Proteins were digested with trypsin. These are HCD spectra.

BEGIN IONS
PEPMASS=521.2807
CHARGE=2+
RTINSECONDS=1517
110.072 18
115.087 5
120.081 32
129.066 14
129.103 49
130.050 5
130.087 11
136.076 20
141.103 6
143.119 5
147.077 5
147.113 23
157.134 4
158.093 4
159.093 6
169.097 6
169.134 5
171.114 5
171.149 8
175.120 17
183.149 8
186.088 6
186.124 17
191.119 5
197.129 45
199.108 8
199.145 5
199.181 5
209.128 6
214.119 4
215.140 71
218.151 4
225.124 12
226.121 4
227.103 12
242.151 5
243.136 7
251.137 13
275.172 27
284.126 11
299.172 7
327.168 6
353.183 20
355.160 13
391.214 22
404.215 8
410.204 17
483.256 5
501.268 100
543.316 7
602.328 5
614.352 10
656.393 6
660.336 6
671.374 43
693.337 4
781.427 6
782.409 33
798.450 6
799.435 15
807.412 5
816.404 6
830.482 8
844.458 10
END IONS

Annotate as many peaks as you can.
501.268 = y_5+; 215.140 = a_2+; 129.103 = y_1-H2O+; 671.374 = y_7+; 782.409 = y_8-NH3+; 275.172 = y_3+; 147.113 = y_1+; 391.214 = y_8-H2O++; 353.183 = b_3-H2O+; 410.204 = b_4-H2O+; 799.435 = y_8+; 129.066 = int(GA); 355.160 = int(PEGA); 251.137 = y_5++; 227.103 = int(PE); 225.124 = b_2-H2O+; 284.126 = int(PEG); 130.087 = y_1-NH3+; 614.352 = y_6+; 404.215 = y_4+; 199.108 = int(PE-CO); 243.136 = b_2+; 299.172 = int(IQG); 186.088 = int(QG); 781.427 = y_8-H2O+; 483.256 = y_5-H2O+; 242.151 = int(IQ); 143.119 = int(GL-CO); 171.114 = int(GL); 158.093 = int(QG-CO); 218.151 = y_2+

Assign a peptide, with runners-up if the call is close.
EIQGLPEGAK (prob. 99%)

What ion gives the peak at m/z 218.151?
The ion y_2+ gives the peak at m/z 218.151; it corresponds to the last 2 residues (AK), charge 1+.

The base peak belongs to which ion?
Assignment for m/z 501.268: y_5+, i.e. the last 5 residues (PEGAK), charge 1+.

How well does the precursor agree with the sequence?
By calculation the m/z is 521.2824, which means an error of -3.2 ppm.

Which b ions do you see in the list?
b2.